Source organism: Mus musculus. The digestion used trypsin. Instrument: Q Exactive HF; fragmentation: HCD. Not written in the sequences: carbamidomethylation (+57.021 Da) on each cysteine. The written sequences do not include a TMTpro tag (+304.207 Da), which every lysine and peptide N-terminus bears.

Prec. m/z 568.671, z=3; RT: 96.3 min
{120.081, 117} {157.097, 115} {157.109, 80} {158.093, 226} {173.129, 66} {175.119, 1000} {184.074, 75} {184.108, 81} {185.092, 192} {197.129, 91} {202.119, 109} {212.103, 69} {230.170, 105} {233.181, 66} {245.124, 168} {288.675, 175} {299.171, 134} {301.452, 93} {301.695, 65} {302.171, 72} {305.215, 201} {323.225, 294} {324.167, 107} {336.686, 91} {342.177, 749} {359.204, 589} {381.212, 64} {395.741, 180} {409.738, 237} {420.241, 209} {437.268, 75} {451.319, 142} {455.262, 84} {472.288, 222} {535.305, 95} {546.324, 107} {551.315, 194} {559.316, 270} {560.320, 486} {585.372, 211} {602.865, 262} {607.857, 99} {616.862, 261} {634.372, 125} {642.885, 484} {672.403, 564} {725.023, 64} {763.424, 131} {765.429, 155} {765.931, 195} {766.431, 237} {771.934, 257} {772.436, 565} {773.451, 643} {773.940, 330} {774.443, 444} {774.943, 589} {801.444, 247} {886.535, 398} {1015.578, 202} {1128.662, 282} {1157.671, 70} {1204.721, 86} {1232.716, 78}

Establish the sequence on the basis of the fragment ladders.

Converting the precursor at m/z 568.671 (3+) to neutral mass gives 1702.991 Da.

Reading from the C-terminal end, the y series starts at water plus a proton (19.018):
y1 175.119: +156.101 = R
y3 359.204: +184.085 = tentatively P + S, order unknown
y4 472.288: +113.084 = L/I
y5 585.372: +113.084 = L/I
y6 672.403: +87.031 = S
y7 773.451: +101.048 = T
y8 886.535: +113.084 = L/I
y9 1015.578: +129.043 = E
y10 1128.662: +113.084 = L/I
Last y ion to whole peptide (MH+): 575.34 = tentatively D + R, after taking off the terminal +304.21, order unknown

b fragments, read from the N-terminus, starting with one proton (1.007):
b1 420.241: +419.234 = D with the terminal +304.21
b(n) 1232.716: +812.475 = a stretch of undetermined residues

Joining the ladders at b 420.241 and y 1128.662: 156.10 = R

So far the sequence reads DRLELTSLL[184.085 Da]R, with masses in place of the unread parts. Read L as L or I.

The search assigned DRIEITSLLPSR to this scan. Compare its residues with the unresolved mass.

184.085: PS, 184.085 by calculation
Peptide mass: 1702.990 Da (calculated).

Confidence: 99%
Peak identities: 175.119 [y1], 342.177 [y3-NH3], 773.451 [y7], 359.204 [y3], 672.403 [y6], 560.320 [b7++], 642.885 [y11++], 886.535 [y8], 1128.662 [y10], 559.316 [b2-NH3], 616.862 [b8++], 801.444 [b4-NH3], 409.738 [b4++], 158.093 [y1-NH3], 472.288 [y4], 585.372 [y5], 420.241 [b1], 1015.578 [y9], 305.215 [tag ion], 551.315 [b7-H2O++], 185.092 [internal PS], 288.675 [b2++], 245.124 [y2-NH3], 634.372 [y11-NH3++], 157.097 [internal PS-CO], 607.857 [b8-H2O++], 1204.721 [a8], 455.262 [y4-NH3], 157.109 [y1-H2O], 1232.716 [b8], 302.171 [internal ITS]